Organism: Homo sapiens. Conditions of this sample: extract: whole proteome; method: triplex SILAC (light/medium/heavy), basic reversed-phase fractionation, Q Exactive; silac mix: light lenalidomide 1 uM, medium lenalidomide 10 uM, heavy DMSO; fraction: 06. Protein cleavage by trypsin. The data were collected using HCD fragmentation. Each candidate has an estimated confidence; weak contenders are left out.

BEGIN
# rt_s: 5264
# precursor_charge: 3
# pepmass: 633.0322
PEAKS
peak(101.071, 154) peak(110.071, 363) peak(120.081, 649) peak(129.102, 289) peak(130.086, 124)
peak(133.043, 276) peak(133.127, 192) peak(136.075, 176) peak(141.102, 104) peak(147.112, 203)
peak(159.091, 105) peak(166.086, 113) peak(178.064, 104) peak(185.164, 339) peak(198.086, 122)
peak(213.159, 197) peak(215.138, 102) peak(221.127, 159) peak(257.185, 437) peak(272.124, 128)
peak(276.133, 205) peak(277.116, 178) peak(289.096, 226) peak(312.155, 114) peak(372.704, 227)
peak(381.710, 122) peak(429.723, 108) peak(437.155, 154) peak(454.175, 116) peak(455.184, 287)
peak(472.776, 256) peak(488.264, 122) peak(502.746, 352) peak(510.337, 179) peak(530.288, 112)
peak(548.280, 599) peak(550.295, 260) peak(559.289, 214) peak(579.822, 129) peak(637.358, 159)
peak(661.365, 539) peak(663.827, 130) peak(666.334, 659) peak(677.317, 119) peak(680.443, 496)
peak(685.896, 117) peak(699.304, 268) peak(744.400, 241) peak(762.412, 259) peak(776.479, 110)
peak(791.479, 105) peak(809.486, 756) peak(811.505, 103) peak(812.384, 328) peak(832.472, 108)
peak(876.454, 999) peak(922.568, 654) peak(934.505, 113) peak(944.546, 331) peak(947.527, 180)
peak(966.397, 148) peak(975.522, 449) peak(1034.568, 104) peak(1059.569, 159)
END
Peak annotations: 147.112 is y1 +K, 510.337 is y4 +HLI, 680.443 is y6 +GI, 809.486 is y7 +E, 922.568 is y8 +L, 548.280 is b4, 661.365 is b5 +I, 762.412 is b6 +T, 381.710 is b6^2, 876.454 is b7 +N, 975.522 is b8 +V, 488.264 is b8^2, 129.102 is y1-18, 130.086 is y1-17, 791.479 is y7-18, 744.400 is b6-18, 372.704 is b6-18^2, 429.723 is b7-18^2, 947.527 is a8, 185.164 is int VL-28, 213.159 is int VL, 215.138 is int IT, 110.071 is imm H, 136.075 is imm Y
Sequence: RIYDITNVLEGIHLIK
Confidence in the match: 0.99
Modifications: none
Chemical formula: C87H145N23O24
Intensity explained: 49%
From protein: Transcription factor E2F3 (E2F3, O00716)
Location: 217-232
Species: Homo sapiens
Observed mass: 1896.075 Da
Stretches of unproven order: R1-D4, G11-I12, H13-I15